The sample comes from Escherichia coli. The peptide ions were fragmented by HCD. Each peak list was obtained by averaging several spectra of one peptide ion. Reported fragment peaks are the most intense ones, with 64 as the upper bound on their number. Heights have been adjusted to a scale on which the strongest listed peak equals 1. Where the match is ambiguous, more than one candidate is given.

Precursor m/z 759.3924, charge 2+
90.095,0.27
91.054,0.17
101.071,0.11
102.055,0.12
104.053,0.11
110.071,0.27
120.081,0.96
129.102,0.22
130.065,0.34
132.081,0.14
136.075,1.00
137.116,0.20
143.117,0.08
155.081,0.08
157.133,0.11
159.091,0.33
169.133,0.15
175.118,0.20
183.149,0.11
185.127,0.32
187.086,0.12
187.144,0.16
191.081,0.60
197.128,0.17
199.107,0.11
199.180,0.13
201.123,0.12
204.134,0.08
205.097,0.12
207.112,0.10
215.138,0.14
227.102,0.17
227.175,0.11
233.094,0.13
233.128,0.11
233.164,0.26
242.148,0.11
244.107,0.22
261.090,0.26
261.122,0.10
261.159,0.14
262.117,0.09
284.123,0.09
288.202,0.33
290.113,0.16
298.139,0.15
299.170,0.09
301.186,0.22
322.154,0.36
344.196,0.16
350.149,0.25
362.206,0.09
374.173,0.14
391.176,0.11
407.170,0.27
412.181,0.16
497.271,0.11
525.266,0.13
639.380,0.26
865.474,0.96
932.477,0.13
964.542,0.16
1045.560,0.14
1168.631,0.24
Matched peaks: y1 +R(+10.01) = 185.127 | y2 +G = 242.148 | y6 = 639.380 | y8 +PE = 865.474 | y9 +V = 964.542 | y11 +GF = 1168.631 | b2 +YW = 350.149 | b3 +G = 407.170 | a2 = 322.154 | internal PEA = 298.139 | internal ANL = 299.170 | internal FVP = 344.196 | internal WGF = 391.176 | internal PEAN = 412.181 | internal PEANL = 525.266 | imm E = 102.055 | imm F = 120.081 | imm Y = 136.075 | imm W = 159.091
First choice: YWGFVPEANLVGR(+10.01) (confidence 99%)
Molecular formula: C66[13C]6H102N14[15N]4O18; Intensity explained: 45%; Cleavages seen: 7 of 12; Species: Escherichia coli; Order taken from the database: Y1-W2, P6-E7, A8-V11